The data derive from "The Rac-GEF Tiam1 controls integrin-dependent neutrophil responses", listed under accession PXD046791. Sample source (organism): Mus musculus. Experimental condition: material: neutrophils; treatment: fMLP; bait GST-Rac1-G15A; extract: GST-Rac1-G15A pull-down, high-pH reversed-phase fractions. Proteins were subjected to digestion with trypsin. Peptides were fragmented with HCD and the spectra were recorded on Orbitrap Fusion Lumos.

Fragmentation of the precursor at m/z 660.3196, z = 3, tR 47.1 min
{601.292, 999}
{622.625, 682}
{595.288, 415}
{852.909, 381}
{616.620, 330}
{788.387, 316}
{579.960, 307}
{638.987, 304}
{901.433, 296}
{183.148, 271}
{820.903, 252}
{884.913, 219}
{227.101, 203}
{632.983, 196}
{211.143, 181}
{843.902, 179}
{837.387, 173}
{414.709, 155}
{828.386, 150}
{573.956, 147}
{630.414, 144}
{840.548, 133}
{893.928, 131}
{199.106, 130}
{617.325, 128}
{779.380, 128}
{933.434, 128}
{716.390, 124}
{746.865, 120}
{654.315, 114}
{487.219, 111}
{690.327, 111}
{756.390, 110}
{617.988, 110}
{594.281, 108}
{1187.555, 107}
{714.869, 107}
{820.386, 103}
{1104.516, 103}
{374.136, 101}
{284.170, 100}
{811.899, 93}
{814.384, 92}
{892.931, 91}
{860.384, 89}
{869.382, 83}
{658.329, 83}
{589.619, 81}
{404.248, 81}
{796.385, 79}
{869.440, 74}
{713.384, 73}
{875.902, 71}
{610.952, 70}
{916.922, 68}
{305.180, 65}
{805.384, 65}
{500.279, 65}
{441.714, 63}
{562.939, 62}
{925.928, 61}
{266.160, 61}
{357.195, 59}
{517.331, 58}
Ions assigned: 183.148 = a2, 211.143 = b2, 266.160 = y2-H2O, 284.170 = y2, 357.195 = y5++, 414.709 = y6++, 487.219 = b4, 622.625 = y14+++, 638.987 = precursor-CH4SO+++, 654.315 = precursor-H2O+++, 658.329 = y10-CH4SO++, 690.327 = y10++, 713.384 = y5, 714.869 = y11-CH4SO++, 746.865 = y11++, 788.387 = y12-CH4SO++, 820.386 = y12++, 852.909 = y13-CH4SO++, 875.902 = y13-H2O++, 884.913 = y13++, 901.433 = y14-CH4SO++, 916.922 = b14++, 933.434 = y14++, 1104.516 = y8, 1187.555 = y9-CH4SO
Potential peptides:
#1 LPEM(+15.99)LKM(+15.99)FEDRLC(+57.02)HK - 99%
PTMs: oxidation on M4, oxidation on M7 and carbamidomethylation on C13
Formula: C85H139N23O25S3
Calculated monoisotopic mass: 1977.9475 Da
Bond coverage: 10 of 14
From protein: Glutathione S-transferase class-mu 26 kDa isozyme (P08515)
Location: 126-140
Organism: Schistosoma japonicum
Residues whose order the peaks leave open: K6-M7, F8-E9, R11-C13